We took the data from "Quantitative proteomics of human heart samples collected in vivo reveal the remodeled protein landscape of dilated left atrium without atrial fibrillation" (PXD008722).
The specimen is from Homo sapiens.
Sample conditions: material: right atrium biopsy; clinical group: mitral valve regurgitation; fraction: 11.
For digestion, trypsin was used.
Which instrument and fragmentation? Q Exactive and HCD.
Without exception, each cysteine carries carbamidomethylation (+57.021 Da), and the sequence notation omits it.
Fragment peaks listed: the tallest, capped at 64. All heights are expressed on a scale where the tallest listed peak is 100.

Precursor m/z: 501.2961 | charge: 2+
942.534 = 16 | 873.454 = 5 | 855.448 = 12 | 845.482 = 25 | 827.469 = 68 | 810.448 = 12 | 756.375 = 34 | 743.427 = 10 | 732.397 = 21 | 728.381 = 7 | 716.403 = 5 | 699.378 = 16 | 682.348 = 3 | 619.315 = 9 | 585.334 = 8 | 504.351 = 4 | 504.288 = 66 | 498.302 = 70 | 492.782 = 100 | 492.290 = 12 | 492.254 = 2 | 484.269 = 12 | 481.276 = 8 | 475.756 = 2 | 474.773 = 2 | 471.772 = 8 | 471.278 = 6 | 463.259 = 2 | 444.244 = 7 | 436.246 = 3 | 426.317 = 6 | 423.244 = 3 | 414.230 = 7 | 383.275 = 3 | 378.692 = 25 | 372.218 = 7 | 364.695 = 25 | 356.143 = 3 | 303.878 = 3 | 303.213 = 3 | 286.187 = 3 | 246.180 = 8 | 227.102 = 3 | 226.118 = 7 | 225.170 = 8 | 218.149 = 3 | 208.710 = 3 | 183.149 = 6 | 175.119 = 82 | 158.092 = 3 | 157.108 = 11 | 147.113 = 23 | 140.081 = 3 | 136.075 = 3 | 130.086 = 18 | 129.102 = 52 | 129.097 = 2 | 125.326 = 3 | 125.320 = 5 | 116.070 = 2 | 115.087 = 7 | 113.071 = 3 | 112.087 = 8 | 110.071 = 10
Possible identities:
  RILDSNKR	secure, 99%
Modifications: none
Elemental formula: C41H76N16O13
Calculated mass: 1000.5778 Da
Precursor error: -0.1 ppm
Explained intensity: 58%
Protein: Transportin-1 (TNPO1, Q92973)
Residues: 496-503
Protein's organism: Homo sapiens
Neutral mass: 1000.578 Da
Residues whose order the peaks leave open: none
Explained peaks:
mz,ion
175.119,y1+
303.213,y2+
504.288,y4+
619.315,y5+
732.397,y6+
845.482,y7+
423.244,y7++
383.275,b3+
498.302,b4+
585.334,b5+
699.378,b6+
827.469,b7+
157.108,y1-H2O+
158.092,y1-NH3+
286.187,y2-NH3+
481.276,b4-NH3+
682.348,b6-NH3+
810.448,b7-NH3+
492.290,precursor-H2O++
492.782,precursor-NH3++
112.087,imm. R-NH3